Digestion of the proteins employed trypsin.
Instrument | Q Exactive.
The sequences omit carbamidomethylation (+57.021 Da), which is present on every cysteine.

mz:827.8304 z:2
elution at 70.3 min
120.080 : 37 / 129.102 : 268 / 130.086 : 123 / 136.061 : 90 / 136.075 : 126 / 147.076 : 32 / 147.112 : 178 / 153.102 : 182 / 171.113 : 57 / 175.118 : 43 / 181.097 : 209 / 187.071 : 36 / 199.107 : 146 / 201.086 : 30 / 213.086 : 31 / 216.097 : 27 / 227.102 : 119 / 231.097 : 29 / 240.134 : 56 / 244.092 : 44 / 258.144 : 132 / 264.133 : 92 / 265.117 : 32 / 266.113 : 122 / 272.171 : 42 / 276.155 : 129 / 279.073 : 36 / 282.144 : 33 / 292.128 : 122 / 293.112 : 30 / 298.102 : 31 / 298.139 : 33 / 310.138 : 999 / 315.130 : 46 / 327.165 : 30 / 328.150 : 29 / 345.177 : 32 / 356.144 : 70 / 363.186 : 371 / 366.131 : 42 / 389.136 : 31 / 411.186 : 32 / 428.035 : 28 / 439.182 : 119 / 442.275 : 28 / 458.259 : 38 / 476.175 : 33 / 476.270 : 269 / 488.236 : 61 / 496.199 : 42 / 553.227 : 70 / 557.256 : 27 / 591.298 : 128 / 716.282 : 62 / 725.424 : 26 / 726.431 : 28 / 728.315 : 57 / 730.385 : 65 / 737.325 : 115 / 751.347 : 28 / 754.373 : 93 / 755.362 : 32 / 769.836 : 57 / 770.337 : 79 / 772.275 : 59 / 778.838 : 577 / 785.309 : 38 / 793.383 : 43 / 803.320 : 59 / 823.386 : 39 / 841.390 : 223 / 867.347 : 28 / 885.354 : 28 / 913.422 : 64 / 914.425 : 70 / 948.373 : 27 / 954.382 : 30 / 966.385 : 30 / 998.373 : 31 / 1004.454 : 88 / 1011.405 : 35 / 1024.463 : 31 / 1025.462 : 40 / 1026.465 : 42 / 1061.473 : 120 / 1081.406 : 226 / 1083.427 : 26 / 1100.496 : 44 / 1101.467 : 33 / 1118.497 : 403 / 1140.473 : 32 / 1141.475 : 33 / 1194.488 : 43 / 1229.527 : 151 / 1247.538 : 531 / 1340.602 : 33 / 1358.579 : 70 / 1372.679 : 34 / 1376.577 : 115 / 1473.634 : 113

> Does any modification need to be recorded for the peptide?
Yes, as follows: phosphorylation on T1.

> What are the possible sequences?
T[+79.9663]PEEGGYSYDISEK [0.99]

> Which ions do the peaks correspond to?
129.102 [y1-H2O], 130.086 [y1-NH3], 136.075 [imm. Y], 147.112 [y1], 181.097 [b2-H3PO4], 187.071 [internal EG], 199.107 [internal PE-CO], 227.102 [internal PE], 244.092 [internal EGG], 258.144 [y2-H2O], 276.155 [y2], 279.073 [b2], 310.138 [b3-H3PO4], 345.177 [y3-H2O], 356.144 [internal PEE], 363.186 [y3], 366.131 [internal SYD], 439.182 [b4-H3PO4], 458.259 [y4-H2O], 476.270 [y4], 496.199 [b5-H3PO4], 553.227 [b6-H3PO4], 591.298 [y5], 716.282 [b7-H3PO4], 728.315 [y13-H2O^2], 737.325 [y13^2], 778.838 [p-H3PO4^2], 803.320 [b8-H3PO4], 823.386 [y7-H2O], 841.390 [y7], 966.385 [b9-H3PO4], 1004.454 [y8], 1061.473 [y9], 1081.406 [b10-H3PO4], 1101.467 [y10-NH3], 1118.497 [y10], 1194.488 [b11-H3PO4], 1229.527 [y11-H2O], 1247.538 [y11], 1358.579 [y12-H2O], 1376.577 [y12], 1473.634 [y13]